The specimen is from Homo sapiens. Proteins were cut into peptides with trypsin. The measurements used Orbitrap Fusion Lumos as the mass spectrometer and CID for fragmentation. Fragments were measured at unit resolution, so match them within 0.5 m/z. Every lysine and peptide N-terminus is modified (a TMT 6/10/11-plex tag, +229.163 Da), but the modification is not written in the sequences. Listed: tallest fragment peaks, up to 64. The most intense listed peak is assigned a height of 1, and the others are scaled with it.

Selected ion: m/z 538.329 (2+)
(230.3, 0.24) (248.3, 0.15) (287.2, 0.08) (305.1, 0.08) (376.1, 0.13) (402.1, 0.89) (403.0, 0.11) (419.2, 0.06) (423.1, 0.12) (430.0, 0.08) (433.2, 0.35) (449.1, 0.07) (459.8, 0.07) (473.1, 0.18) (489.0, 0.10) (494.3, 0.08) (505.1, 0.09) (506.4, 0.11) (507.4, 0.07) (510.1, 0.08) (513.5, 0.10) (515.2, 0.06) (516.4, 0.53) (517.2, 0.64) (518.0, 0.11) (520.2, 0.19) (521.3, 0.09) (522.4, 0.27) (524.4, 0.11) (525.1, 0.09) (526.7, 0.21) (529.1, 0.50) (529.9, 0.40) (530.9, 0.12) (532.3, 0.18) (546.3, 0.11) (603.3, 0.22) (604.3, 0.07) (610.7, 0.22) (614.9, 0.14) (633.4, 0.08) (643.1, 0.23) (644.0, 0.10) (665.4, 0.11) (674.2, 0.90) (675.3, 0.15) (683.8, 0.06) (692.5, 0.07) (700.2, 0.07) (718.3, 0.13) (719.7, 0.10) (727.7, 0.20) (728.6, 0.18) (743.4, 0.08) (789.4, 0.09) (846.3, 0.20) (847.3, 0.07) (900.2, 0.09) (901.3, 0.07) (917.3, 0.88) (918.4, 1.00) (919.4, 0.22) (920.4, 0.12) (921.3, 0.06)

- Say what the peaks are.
  y1 376.1
y2 433.2
y3 546.3
y4 603.3
y5 674.2
y6 789.4
b1 287.2
b2 402.1
b3 473.1
b5 643.1
b6 700.2
precursor-H2O^2 529.1
b2+i 403.0
y4+i 604.3
b5+i 644.0
y5+i 675.3

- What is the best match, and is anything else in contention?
  * GDAGLGK, 0.98